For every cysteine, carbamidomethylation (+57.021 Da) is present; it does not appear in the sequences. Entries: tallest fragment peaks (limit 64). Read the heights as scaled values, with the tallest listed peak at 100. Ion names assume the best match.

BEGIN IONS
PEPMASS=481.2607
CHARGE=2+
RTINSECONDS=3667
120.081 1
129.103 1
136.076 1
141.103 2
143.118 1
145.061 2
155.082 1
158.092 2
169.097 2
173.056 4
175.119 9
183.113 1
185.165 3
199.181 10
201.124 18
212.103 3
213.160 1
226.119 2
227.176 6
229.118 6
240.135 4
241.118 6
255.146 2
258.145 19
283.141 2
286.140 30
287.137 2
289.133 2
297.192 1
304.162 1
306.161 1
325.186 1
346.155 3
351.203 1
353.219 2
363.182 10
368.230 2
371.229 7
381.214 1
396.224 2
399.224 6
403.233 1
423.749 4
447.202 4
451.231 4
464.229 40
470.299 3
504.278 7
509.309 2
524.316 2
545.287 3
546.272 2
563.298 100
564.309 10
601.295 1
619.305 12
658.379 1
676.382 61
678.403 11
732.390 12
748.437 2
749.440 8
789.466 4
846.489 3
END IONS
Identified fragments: 175.119 y1 +R, 306.161 y2 +M, 363.182 y3 +G, 464.229 y4 +T, 563.298 y5 +V, 676.382 y6 +I, 789.466 y7 +L, 846.489 y8 +G, 423.749 y8(2+), 173.056 b2 +N(deam)G, 286.140 b3 +L, 399.224 b4 +I, 158.092 y1-17, 289.133 y2-17, 346.155 y3-17, 447.202 y4-17, 545.287 y5-18, 546.272 y5-17, 381.214 b4-18, 145.061 a2, 258.145 a3, 371.229 a4, 183.113 int(VT-18), 185.165 int(IV-28), 199.181 int(LI-28), 201.124 int(VT), 213.160 int(IV), 227.176 int(LI)
Hits:
1. N(deam)GLIVTGMR [99%]
Modified residues: deamidation on N1
Calculated mass: 960.5063 Da
Matched intensity: 74%
Order taken from the database: none

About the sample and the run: Taxonomy: Moorella thermoacetica ATCC 39073. Experimental condition: strain: ATCC 39073. The sample was digested using trypsin. The mass spectrometer used was Orbitrap Fusion Lumos, with HCD as the fragmentation method.